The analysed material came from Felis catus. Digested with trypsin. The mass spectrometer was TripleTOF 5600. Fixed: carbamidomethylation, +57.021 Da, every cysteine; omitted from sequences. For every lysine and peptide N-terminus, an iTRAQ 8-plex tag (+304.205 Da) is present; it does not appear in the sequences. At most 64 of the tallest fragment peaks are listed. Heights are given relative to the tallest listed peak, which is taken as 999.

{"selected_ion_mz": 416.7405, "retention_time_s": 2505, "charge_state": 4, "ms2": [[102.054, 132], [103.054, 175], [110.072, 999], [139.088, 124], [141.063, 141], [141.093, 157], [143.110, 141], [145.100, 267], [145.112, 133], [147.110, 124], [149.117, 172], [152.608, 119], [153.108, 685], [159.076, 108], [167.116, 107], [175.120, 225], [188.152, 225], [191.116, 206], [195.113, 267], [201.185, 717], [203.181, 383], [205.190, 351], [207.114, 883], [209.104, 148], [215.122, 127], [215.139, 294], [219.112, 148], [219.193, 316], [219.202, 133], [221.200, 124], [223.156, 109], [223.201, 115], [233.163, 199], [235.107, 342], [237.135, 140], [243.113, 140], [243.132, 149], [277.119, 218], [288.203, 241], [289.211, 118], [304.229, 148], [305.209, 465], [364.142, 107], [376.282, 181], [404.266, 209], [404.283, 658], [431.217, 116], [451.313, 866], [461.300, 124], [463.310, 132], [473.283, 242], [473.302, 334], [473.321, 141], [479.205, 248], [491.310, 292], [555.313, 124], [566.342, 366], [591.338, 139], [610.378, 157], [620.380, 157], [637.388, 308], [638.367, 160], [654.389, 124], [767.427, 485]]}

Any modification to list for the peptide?
No modifications to list.

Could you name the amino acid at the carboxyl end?
K = lysine.

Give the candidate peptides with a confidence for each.
VSFELFADK 99%

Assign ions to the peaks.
{"451.313": "y1+", "404.283": "b1+", "767.427": "b4+", "566.342": "y2+", "473.302": "b2-H2O+", "637.388": "y3+", "491.310": "b2+", "376.282": "a1+", "610.378": "a3+", "620.380": "b3-H2O+", "102.054": "E immonium", "463.310": "a2+"}

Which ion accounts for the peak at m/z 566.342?
What appears at m/z 566.342 is y2+, namely the last 2 residues (DK), charge 1+.

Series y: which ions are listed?
y1, y2 and y3.

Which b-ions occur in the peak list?
b1, b2 and b4.

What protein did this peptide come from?
Peptidyl-prolyl cis-trans isomerase (A0ABI7WQD5), residues 42 to 50; it is shared, with other genes numbering 1.